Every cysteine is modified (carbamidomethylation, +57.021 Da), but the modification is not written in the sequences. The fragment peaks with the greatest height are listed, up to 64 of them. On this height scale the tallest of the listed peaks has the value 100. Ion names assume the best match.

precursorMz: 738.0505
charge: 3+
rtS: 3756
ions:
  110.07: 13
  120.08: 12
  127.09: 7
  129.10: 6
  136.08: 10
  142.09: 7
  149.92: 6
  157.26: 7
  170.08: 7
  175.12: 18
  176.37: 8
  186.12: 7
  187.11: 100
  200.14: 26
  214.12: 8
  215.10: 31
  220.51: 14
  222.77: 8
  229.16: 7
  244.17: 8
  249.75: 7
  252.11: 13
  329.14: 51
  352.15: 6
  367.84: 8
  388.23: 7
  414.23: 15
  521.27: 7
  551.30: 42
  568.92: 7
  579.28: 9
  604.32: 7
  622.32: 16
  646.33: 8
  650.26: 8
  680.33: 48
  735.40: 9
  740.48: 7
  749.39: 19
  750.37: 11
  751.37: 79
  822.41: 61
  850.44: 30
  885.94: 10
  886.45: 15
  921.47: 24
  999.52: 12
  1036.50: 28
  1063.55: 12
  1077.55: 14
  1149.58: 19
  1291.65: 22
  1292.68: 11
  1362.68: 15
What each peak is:
175.12 y_1+
388.23 y_3+
551.30 y_4+
680.33 y_5+
751.37 y_6+
822.41 y_7+
921.47 y_8+
1036.50 y_9+
1149.58 y_10+
1362.68 y_12+
750.37 y_13++
885.94 y_16++
999.52 y_18++
215.10 b_2+
329.14 b_3+
850.44 b_8+
1063.55 b_10+
1291.65 b_12+
646.33 b_12++
187.11 a_2+
186.12 int(VN-CO)
214.12 int(VN)
252.11 int(HN)
110.07 imm H
136.08 imm Y
886.45 y_16++ M+1
Peptide call: DVNITGLHNVLDVAAEYNVR [firm, 99%]
Monoisotopic mass: 2211.1284 Da; Precursor mass error: +0.6 ppm; Intensity explained: 72%; Bond coverage: 14 of 19; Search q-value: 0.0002; From protein: L-threonine 3-dehydrogenase, mitochondrial (Tdh, Q8K3F7); Residues: 145-164; Neutral mass: 2211.130 Da; Order taken from the database: D1-V2, T5-L7, N9-V10, N18-V19

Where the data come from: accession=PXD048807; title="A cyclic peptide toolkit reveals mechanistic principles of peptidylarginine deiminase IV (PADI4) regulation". Taxon: Mus musculus. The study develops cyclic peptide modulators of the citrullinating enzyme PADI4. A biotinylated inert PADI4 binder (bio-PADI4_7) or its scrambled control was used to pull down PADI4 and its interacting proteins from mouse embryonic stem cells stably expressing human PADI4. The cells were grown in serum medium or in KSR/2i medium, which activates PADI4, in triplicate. Recorded for this sample: strain: E14 mouse embryonic stem cells; material: cell lysate; genotype: stable expression of human PADI4; extract: cyclic peptide pull-down. The protease used was trypsin. Spectra were recorded on Q Exactive using HCD fragmentation.